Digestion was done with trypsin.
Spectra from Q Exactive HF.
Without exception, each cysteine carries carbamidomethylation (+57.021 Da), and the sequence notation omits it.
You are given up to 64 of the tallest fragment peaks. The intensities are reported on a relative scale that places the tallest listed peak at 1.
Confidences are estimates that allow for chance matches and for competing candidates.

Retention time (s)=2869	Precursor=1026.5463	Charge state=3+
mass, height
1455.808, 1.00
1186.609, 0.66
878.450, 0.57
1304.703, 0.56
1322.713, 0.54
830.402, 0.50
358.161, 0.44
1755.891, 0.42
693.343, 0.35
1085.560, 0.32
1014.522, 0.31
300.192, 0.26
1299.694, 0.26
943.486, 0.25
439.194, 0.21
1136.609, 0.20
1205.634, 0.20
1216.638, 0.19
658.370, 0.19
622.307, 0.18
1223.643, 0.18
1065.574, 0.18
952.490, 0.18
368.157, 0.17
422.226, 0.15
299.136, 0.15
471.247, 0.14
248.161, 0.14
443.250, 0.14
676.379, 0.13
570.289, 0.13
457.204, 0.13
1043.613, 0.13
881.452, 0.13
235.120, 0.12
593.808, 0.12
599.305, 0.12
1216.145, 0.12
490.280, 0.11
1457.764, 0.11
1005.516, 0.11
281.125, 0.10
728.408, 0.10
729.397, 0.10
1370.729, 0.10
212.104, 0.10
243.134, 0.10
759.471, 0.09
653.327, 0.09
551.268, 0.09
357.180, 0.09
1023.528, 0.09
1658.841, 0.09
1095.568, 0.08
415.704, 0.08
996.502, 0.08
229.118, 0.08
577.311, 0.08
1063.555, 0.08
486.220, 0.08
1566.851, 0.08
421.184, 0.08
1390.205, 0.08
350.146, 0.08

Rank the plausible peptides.
SIVFEAPHALASVPGGSSAITAALHAAESSTK (99%)

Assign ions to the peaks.
212.104: PGG internal
235.120: PH internal
248.161: y2
299.136: PGGS internal
300.192: b3
415.704: y8^2
422.226: y4
457.204: PGGSSA internal
490.280: PHALA internal
551.268: y5
577.311: PHALAS internal
593.808: y12^2
622.307: y6
693.343: y7
830.402: y8
878.450: y19^2
881.452: b8
943.486: y9
952.490: b9
1014.522: y10
1063.555: y23^2
1065.574: b10
1085.560: y11
1136.609: b11
1186.609: y12
1205.634: b12-18
1216.145: y26^2
1216.638: y26^2 iso1
1223.643: b12
1299.694: y13
1304.703: b13-18
1322.713: b13
1370.729: y14
1457.764: y15
1658.841: y18
1755.891: y19

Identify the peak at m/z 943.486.
Identity of m/z 943.486: y9 - the last 9 residues (LHAAESSTK), charge 1+.

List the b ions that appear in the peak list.
b3, b8, b9, b10, b11, b12 and b13.

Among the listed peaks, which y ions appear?
y2, y4, y5, y6, y7, y8, y9, y10, y11, y12, y13, y14, y15, y18, y19, y23 and y26.

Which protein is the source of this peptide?
Apolipophorins (Q9U943, Locusta migratoria), residues 281 to 312.